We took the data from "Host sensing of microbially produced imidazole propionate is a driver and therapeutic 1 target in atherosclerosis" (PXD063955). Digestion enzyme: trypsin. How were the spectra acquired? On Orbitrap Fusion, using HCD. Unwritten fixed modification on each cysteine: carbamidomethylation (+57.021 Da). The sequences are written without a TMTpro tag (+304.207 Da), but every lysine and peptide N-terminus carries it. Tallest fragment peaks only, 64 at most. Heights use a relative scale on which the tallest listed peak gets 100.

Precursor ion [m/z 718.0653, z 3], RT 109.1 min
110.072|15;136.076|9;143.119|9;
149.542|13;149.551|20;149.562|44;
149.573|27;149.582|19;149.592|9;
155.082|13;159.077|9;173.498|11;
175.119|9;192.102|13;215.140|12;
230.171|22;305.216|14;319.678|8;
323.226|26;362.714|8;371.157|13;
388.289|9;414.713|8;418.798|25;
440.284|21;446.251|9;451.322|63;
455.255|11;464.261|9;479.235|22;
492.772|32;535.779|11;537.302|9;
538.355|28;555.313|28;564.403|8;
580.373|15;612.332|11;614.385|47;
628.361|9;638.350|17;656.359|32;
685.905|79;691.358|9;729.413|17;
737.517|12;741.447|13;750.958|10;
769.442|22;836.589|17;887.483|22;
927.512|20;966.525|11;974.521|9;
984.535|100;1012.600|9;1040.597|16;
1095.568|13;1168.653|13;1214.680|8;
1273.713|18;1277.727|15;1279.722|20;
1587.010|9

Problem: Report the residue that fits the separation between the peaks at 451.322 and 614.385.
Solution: The peaks are 163.063 apart, matching tyrosine (Y) with residue mass 163.063.

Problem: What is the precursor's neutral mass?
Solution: Neutral mass = 3 × (m/z − 1.00728) = 2151.174 Da.

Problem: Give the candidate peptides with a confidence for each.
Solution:
* SYTITGLQPGTDYK - very high, 99%

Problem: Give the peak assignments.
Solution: 136.076 imm Y, 305.216 whole tag, 371.157 int(PGTD), 451.322 y1+, 492.772 y6++, 537.302 b2-H2O+, 555.313 b2+, 614.385 y2+, 628.361 a3+, 638.350 b3-H2O+, 656.359 b3+, 729.413 y3+, 741.447 a4+, 769.442 b4+, 887.483 y5+, 927.512 b6+, 966.525 y6-H2O+, 984.535 y6+, 1012.600 a7+, 1040.597 b7+, 1095.568 y7-NH3+, 1168.653 b8+

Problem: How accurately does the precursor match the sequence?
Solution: With a calculated m/z of 718.0642, the error comes to +1.5 ppm.

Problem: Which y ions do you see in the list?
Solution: y1, y2, y3, y5 and y6.

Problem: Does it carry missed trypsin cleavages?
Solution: There are none.